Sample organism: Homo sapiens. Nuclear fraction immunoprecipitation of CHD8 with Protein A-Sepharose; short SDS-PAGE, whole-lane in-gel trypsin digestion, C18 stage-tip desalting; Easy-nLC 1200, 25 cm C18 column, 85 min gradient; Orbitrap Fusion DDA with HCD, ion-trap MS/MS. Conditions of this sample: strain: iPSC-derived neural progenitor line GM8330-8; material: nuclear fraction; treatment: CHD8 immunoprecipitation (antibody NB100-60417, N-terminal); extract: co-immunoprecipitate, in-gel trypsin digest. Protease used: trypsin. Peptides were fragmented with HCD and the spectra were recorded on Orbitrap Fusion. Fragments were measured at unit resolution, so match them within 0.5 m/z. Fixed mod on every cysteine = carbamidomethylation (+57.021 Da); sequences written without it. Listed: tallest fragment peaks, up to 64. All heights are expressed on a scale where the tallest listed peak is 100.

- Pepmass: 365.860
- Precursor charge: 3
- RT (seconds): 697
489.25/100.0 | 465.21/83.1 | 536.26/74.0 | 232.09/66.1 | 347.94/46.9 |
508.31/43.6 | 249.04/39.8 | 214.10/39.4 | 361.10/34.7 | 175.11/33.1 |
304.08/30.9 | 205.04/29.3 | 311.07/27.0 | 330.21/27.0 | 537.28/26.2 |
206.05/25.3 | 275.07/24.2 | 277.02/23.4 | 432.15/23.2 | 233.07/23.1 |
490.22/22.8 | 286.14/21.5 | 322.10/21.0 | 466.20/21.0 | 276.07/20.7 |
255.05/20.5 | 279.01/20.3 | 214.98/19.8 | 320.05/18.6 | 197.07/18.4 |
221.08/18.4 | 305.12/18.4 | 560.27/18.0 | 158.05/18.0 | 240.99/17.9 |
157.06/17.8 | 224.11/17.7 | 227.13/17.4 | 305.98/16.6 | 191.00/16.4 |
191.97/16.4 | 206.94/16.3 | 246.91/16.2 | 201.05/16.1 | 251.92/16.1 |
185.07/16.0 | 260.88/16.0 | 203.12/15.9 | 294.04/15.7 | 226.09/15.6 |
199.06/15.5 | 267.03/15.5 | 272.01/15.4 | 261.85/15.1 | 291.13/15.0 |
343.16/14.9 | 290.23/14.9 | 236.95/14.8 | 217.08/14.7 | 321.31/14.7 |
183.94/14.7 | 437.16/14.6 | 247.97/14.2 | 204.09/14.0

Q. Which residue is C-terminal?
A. Arginine, symbol R.

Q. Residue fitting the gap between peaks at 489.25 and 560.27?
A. Difference 71.02, in line with alanine (A) (residue mass 71.04).

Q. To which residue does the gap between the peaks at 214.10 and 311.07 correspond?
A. A gap of 96.97 fits proline (P), residue mass 97.05.

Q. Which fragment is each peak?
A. 157.06 y1-H2O; 175.11 y1; 197.07 b2-NH3; 214.10 b2; 232.09 y2; 304.08 b7++; 311.07 b3; 343.16 y3-H2O; 361.10 y3; 432.15 y4; 465.21 b5; 466.20 b5 M+1; 489.25 y5; 490.22 y5 M+1; 536.26 b6; 537.28 b6 M+1; 560.27 y6

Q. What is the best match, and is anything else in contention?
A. RGPPGAAGAEGR (almost certain, 99%)

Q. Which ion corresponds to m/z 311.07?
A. m/z 311.07: b3, the first 3 residues (RGP), charge 1+.